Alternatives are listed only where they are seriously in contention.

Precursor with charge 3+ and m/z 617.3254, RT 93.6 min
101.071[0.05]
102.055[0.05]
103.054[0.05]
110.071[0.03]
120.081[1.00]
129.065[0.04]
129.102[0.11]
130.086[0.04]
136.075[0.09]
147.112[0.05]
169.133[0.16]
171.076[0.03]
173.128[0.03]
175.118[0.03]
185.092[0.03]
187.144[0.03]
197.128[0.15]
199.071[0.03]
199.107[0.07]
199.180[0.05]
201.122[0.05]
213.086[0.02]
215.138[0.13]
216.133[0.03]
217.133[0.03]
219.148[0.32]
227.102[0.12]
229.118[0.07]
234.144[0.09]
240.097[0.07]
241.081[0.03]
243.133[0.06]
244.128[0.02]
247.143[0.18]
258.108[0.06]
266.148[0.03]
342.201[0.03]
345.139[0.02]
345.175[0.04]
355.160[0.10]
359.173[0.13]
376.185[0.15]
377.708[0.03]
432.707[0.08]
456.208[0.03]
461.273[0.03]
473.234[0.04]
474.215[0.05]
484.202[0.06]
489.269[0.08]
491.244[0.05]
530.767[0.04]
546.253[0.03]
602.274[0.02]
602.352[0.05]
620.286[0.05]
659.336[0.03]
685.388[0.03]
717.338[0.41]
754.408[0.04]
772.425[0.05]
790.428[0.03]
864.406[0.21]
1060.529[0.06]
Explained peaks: y1 +K at 147.112, y2 +S at 234.144, y4 +QE at 491.244, y5 +E at 620.286, y6 +P at 717.338, y6++ at 359.173, y7 +F at 864.406, y7++ at 432.707, y9 +PV at 1060.529, y9++ at 530.767, b2 +FV at 247.143, b3 +E at 376.185, b4 +I at 489.269, b5 +I at 602.352, b7 +TS at 790.428, y1-H2O at 129.102, y1-NH3 at 130.086, y2-H2O at 216.133, y3-H2O at 345.175, y4-H2O at 473.234, y4-NH3 at 474.215, y5-H2O at 602.274, b6-H2O at 685.388, b7-H2O at 772.425, a2 at 219.148, a4 at 461.273, PV-CO internal at 169.133, SP internal at 185.092, IT-CO internal at 187.144, PV internal at 197.128, PE-CO internal at 199.107, VE-CO internal at 201.122, IT internal at 215.138, PE internal at 227.102, VE internal at 229.118, EQ-H2O internal at 240.097, EI internal at 243.133, EQ internal at 258.108, VEI internal at 342.201, QES internal at 345.139, PEQ internal at 355.160, PEQE internal at 484.202, imm Q at 101.071, imm E at 102.055, imm F at 120.081
Peptide call: FVEIITSPVFPEQESK
Confidence: 0.99
Not ruled out: none
Modified residues: none | Precursor mass error: +1.9 ppm | Share of listed intensity explained: 87% | Bonds covered: 11 of 15 | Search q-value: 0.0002 | Taxon: Brugia malayi | Neutral mass: 1848.954 Da | Residues the ladder does not order: F1-V2, T6-S7, P8-V9, Q13-E14

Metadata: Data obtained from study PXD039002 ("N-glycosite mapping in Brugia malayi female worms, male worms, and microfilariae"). Organism: Brugia malayi. Recorded for this sample: material: microfilariae; time: microfilariae; treatment: PNGase F deglycosylation in 18O water; extract: total tryptic peptides (no enrichment). The proteins underwent trypsin digestion. Spectra from Q Exactive, fragmentation method HCD.